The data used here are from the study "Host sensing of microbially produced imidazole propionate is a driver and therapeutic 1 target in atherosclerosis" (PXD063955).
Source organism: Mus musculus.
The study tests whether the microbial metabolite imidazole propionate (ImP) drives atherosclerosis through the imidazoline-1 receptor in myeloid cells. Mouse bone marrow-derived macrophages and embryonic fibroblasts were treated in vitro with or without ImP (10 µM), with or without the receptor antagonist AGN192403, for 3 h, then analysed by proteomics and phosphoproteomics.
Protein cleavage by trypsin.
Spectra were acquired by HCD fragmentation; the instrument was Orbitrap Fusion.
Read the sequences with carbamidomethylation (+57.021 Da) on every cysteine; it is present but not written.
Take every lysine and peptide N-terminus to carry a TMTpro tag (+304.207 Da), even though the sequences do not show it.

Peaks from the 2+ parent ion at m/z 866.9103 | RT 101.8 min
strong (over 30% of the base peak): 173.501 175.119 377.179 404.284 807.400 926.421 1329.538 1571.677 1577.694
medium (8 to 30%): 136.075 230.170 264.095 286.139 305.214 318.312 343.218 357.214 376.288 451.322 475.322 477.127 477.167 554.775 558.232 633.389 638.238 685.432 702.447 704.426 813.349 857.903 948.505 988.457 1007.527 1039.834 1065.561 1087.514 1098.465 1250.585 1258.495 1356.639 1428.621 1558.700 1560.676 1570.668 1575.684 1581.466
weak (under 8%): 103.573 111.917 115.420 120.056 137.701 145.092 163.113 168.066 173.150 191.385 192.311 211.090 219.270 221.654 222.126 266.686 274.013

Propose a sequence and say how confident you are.
VACGDLSAYDSDR [confident, 99%]

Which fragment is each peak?
377.179 (y3); 926.421 (y8); 175.119 (y1); 807.400 (b5); 404.284 (b1); 1329.538 (y12); 305.214 (cleaved tag); 1258.495 (y11); 376.288 (a1); 475.322 (b2); 1098.465 (y10); 857.903 (precursor-H2O(2+)); 1356.639 (b10); 1007.527 (b7); 136.075 (imm Y); 638.238 (y5-NH3); 1558.700 (b12); 813.349 (y7); 286.139 (GDL internal)

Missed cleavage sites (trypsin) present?
No missed sites.